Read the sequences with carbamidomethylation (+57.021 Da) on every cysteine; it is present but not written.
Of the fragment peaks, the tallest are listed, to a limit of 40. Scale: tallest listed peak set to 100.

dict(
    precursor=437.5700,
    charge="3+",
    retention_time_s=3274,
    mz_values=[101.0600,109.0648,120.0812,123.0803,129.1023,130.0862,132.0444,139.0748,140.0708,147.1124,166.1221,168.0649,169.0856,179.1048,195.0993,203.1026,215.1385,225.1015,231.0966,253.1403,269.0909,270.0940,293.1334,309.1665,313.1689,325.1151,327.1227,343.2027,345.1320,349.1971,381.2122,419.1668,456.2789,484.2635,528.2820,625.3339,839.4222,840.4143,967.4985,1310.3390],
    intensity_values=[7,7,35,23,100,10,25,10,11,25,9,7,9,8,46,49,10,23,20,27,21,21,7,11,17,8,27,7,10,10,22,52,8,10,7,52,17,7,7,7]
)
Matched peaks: 120.0812: F immonium; 129.1023: y1-H2O; 130.0862: y1-NH3; 147.1124: y1; 203.1026: a2; 231.0966: b2; 313.1689: y5^2+; 381.2122: y3; 456.2789: int LKVD; 484.2635: y8^2+; 528.2820: y4; 625.3339: y5; 839.4222: y7
Top hit: TELKVDPFSFK, 99%
Mods: none
Formula: C62H95N13O18
Theoretical neutral mass: 1309.6918 Da
Cleavages seen: 7 of 10
Species: Homo sapiens
Observed mass: 1309.688 Da

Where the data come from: The sample comes from Homo sapiens. Dissociation method: HCD.